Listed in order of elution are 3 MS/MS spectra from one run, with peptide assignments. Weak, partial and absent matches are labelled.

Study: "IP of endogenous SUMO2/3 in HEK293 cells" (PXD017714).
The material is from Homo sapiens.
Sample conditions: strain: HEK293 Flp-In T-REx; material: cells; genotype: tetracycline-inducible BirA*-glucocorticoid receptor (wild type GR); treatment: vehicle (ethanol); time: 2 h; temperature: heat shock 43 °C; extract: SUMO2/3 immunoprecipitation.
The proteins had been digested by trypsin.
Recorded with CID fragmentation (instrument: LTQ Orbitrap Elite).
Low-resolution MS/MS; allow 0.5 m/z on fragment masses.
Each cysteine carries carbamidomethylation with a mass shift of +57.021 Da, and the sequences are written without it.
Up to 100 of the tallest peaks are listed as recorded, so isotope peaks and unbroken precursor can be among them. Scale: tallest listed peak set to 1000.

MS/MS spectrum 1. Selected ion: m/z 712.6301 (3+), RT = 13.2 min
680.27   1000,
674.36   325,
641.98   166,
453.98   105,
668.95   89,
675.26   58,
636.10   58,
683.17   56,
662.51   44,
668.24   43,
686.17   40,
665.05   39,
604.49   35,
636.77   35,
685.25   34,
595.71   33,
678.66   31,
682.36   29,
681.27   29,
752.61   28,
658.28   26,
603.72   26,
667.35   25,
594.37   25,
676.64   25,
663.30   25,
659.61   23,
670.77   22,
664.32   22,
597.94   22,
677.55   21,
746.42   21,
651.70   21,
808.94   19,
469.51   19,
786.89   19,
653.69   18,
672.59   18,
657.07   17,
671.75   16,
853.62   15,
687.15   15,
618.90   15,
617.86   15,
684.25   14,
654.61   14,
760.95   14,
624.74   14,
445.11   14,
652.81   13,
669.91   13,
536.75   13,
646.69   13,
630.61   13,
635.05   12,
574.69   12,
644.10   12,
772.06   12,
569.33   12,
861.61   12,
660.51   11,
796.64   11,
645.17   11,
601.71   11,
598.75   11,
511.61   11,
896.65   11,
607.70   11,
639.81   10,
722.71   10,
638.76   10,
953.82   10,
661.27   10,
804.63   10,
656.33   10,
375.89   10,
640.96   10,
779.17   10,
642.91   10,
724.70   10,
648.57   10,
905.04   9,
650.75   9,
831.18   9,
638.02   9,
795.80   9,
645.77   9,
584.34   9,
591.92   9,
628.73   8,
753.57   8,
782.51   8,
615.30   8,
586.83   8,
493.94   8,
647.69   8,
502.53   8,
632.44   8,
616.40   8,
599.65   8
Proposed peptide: DNSNSDS(ph)EGEDRRPAGPPR
Match probability: 60%
Other contenders: DNSNS(ph)DSEGEDRRPAGPPR (30%)
Precursor neutral mass: 2134.868 Da
Matched peaks for the first candidate:
594.37,y6
453.98,y8++
604.49,y11++
668.95,y12++
752.61,y13++
674.36,y18+++
641.98,y18-H3PO4+++
680.27,prec-H3PO4+++

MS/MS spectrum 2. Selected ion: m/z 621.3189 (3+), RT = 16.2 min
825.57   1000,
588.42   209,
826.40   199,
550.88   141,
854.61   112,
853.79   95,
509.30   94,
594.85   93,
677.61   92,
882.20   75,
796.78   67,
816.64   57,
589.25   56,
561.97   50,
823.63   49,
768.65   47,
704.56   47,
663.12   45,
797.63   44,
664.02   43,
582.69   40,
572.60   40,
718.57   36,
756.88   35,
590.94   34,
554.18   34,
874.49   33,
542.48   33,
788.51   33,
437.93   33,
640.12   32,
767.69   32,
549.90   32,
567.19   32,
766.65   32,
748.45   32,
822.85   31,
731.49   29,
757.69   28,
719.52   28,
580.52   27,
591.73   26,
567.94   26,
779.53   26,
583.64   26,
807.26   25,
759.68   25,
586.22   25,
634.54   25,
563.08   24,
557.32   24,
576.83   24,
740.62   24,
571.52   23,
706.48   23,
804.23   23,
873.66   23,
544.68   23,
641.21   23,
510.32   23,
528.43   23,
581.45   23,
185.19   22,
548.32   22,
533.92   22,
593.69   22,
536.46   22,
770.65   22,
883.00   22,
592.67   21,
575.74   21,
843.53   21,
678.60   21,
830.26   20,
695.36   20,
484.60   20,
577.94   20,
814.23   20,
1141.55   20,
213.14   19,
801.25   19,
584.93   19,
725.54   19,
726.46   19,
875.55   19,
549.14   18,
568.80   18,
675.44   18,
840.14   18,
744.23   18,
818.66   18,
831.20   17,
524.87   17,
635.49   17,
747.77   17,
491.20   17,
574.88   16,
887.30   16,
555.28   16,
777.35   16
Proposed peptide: VLGGQERPGPGPAHPGGAAH
Match probability: 99%
Calculated mass: 1860.9343 Da
Matched intensity: 38%
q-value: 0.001
Precursor neutral mass: 1860.935 Da
Matched peaks:
509.30,y6
561.97,y13++
825.57,y18++
550.88,y18+++
588.42,y19+++
677.61,b14++
853.79,b19++
185.19,a2
510.32,y6 M+1

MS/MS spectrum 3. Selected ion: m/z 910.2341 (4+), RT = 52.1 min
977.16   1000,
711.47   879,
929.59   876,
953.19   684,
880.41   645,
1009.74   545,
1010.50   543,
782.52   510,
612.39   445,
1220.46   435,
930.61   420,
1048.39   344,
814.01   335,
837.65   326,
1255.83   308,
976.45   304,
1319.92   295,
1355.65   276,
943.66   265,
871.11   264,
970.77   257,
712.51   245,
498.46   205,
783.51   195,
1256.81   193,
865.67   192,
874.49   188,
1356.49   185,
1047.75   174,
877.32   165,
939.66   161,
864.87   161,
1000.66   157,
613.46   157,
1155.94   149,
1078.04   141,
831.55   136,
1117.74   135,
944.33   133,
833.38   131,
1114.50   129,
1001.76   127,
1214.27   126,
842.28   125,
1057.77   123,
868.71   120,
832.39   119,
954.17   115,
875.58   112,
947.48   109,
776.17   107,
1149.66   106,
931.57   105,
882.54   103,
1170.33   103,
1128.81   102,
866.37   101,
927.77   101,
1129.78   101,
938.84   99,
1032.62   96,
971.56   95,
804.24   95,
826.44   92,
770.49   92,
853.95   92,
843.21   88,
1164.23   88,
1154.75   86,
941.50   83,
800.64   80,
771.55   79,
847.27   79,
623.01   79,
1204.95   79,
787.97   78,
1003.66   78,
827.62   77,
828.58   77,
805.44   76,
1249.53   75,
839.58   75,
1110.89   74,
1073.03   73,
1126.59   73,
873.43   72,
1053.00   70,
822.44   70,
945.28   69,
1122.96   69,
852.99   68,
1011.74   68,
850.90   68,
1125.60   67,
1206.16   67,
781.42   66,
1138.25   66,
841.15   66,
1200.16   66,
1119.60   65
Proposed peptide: VIGTLEEVHM(ox)PQN(deam)GINHPGITALAQAFAVNPLLR
Match probability: 55%
Other contenders: VIGTLEEVHM(ox)PQNGIN(deam)HPGITALAQAFAVNPLLR (5%); VIGTLEEVHM(ox)PQ(deam)NGINHPGITALAQAFAVNPLLR (5%)
Precursor neutral mass: 3636.907 Da
Matched peaks for the first candidate:
498.46,y4
612.39,y5
711.47,y6
782.52,y7
929.59,y8
1000.66,y9
1125.60,b10
1220.46,b23++
814.01,b23+++
1255.83,b24++
837.65,b24+++
1319.92,b25++
880.41,b25+++
953.19,b27+++
1154.75,b22-H2O++
712.51,y6 M+1
783.51,y7 M+1
930.61,y8 M+1
1001.76,y9 M+1